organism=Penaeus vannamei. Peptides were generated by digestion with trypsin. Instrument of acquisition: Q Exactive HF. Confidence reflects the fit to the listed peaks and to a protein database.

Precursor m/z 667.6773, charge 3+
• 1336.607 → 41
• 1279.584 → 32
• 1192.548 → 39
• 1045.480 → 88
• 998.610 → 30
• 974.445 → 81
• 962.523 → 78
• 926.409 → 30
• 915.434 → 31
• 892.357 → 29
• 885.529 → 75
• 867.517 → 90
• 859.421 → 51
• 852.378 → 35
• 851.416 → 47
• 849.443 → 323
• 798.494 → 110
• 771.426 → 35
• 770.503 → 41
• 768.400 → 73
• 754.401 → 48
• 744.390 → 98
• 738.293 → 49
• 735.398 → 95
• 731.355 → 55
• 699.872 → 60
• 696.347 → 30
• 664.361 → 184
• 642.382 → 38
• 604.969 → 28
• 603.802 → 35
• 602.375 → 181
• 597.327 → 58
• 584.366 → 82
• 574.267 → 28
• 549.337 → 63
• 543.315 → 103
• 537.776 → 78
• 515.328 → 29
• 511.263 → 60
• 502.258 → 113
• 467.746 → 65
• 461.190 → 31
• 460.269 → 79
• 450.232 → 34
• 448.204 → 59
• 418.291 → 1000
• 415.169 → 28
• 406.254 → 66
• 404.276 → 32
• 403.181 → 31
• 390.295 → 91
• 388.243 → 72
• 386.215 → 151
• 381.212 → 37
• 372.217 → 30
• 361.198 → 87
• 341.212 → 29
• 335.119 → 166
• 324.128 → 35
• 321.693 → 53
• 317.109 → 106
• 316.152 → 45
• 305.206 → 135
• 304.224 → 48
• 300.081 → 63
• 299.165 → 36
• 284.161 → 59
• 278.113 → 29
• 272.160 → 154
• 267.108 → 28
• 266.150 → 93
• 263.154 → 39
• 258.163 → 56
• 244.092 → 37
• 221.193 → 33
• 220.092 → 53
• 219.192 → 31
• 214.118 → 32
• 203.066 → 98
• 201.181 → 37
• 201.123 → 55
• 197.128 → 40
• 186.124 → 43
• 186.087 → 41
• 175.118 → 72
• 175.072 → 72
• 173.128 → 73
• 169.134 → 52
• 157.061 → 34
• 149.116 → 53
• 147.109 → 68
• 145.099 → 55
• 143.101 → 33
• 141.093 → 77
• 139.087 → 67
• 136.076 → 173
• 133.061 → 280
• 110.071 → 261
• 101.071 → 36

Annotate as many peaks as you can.
926.409 is y8; 418.291 is b1; 549.337 is b2; 664.361 is b3; 735.398 is b4; 849.443 is b5; 962.523 is b6; 699.872 is b10++; 768.400 is b11++; 390.295 is a1; 324.128 is internal-GHE; 415.169 is internal-HYN; 461.190 is internal-GHEH; 110.071 is imm(H); 136.076 is imm(Y)

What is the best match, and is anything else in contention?
(itraq8)-IMDANIIGHEHYNVA
Reliability: near certain

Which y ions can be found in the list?
y8.

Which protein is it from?
ATP synthase subunit beta (D2CNK5), residues 404 to 418 (other genes whose proteins hold it: 1).

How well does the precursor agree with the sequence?
The calculated m/z equals 667.6770; accordingly, the error equals +0.4 ppm.

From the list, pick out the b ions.
b1, b2, b3, b4, b5, b6, b10 and b11.